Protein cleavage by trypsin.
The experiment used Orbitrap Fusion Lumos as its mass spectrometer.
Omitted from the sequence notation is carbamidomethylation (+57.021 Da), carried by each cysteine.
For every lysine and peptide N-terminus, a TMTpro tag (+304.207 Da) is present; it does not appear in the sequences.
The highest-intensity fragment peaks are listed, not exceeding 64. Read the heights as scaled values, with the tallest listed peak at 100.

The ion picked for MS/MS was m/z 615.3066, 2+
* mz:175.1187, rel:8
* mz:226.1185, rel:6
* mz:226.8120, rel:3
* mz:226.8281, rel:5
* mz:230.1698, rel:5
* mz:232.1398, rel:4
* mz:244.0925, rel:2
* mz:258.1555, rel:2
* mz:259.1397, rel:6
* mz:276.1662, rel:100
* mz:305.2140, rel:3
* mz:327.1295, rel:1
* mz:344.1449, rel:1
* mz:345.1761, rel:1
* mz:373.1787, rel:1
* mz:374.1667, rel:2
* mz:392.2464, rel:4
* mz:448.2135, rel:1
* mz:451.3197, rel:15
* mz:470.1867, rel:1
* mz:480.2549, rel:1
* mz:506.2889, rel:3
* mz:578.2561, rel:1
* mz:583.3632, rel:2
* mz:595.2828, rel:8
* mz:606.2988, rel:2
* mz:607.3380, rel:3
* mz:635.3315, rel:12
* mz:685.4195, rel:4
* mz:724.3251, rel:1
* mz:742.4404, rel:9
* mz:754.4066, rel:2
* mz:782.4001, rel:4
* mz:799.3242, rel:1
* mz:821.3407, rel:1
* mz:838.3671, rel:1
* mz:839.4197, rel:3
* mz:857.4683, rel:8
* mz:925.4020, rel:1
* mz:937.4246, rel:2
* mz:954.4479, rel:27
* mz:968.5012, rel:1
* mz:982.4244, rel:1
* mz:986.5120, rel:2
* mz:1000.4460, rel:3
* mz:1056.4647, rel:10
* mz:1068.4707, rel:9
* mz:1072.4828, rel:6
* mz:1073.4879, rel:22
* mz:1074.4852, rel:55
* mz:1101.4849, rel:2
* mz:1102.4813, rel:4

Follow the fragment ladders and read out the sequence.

Precursor neutral mass is 1228.599 Da (m/z 615.3066, charge state 2+).

y ladder from the C-terminus, baseline water + proton = 19.018:
y1 175.1187: +156.1009 = R
y2 276.1662: +101.0475 = T
y4 448.2135: +172.0473 = maybe D + G; order not shown
y5 595.2828: +147.0693 = F
y6 724.3251: +129.0423 = maybe E
y7 838.3671: +114.0420 = N
Step from the last y ion to MH+: 391.24 = S with the terminal +304.21

b series, N-terminal residue first, counted from a proton (1.007):
b1 392.2464: +391.2391 = S with the terminal +304.21
b2 506.2889: +114.0425 = N
b3 635.3315: +129.0426 = maybe E
b4 782.4001: +147.0686 = F
b5 839.4197: +57.0196 = G
b6 954.4479: +115.0282 = D
Spacing between the final b ion and MH+ minus water: 257.15 = maybe R + T; order not shown

Result: SN{129.0426}FGDTR, incomplete where a mass is shown.

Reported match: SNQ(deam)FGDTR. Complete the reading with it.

129.0426 = Q(deam) (calculated 129.043)
Peptide mass: 1228.601 Da (calculated).

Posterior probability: 99%
Assignments: y1 = 175.1187, NQ(deam) internal = 244.0925, y2-H2O = 258.1555, y2-NH3 = 259.1397, y2 = 276.1662, intact tag = 305.2140, y3-H2O = 373.1787, y3-NH3 = 374.1667, b1 = 392.2464, y4 = 448.2135, b2 = 506.2889, y5-NH3 = 578.2561, y5 = 595.2828, p-H2O(2+) = 606.2988, a3 = 607.3380, b3 = 635.3315, y6 = 724.3251, a4 = 754.4066, b4 = 782.4001, y7-NH3 = 821.3407, y7 = 838.3671, b5 = 839.4197, b6-NH3 = 937.4246, b6 = 954.4479